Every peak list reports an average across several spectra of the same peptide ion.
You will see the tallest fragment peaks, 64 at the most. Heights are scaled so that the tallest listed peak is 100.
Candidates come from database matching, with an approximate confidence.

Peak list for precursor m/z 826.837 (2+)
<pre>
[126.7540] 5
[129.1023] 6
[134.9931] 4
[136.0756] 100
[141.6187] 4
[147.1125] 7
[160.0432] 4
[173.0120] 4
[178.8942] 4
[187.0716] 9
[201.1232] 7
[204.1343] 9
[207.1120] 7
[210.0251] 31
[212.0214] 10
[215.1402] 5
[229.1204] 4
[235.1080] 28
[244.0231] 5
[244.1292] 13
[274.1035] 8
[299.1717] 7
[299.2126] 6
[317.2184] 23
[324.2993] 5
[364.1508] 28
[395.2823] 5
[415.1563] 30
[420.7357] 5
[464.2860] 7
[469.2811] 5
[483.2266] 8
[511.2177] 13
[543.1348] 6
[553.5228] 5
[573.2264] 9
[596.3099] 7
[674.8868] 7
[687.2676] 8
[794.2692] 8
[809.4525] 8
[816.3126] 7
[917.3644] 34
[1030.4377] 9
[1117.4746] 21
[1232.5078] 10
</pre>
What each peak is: immonium Y 136.0756 | b2 187.0716 | SL internal 201.1232 | YA-CO internal 207.1120 | LT internal 215.1402 | YA internal 235.1080 | ADS internal 274.1035 | y4 415.1563 | y6 573.2264 | y7 687.2676 | y8 816.3126 | y9 917.3644 | y10 1030.4377 | y11 1117.4746 | y12 1232.5078
Possible identities: {"ADYADSLTENGTHGSD": "99%"}
Elemental formula: C66H97N19O31
Theoretical neutral mass: 1651.6598 Da
Backbone bonds with an ion: 9 of 15
Protein match: Nucleoside diphosphate kinase (ndk, P0A763)
Taxon: Escherichia coli
Order taken from the database: A1-D2, Y3-A4, G11-T12, H13-D16

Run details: Source species: Escherichia coli. The experiment used HCD for fragmentation.